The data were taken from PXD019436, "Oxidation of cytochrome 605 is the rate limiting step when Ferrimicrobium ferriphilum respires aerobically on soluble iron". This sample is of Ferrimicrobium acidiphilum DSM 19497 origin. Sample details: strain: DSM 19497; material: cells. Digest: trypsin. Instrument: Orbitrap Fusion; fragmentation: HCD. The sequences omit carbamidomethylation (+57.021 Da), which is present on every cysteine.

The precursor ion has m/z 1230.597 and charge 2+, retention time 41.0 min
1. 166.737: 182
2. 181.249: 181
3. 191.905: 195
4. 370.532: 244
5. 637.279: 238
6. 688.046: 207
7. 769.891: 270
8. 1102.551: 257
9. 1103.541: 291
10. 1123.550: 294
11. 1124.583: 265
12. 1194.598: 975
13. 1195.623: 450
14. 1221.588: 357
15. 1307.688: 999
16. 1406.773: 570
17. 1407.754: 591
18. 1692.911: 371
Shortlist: {"QQPDANDGDIVIATVDDQFGTIK": "60%"}
Neutral mass: 2459.179 Da
Fragment annotation:
1. 166.737: 182 ?
2. 181.249: 181 ?
3. 191.905: 195 ?
4. 370.532: 244 ?
5. 637.279: 238 ?
6. 688.046: 207 ?
7. 769.891: 270 ?
8. 1102.551: 257 y21 2+
9. 1103.541: 291 ?
10. 1123.550: 294 y10
11. 1124.583: 265 ?
12. 1194.598: 975 y11
13. 1195.623: 450 ?
14. 1221.588: 357 precursor-H2O 2+
15. 1307.688: 999 y12
16. 1406.773: 570 y13
17. 1407.754: 591 ?
18. 1692.911: 371 ?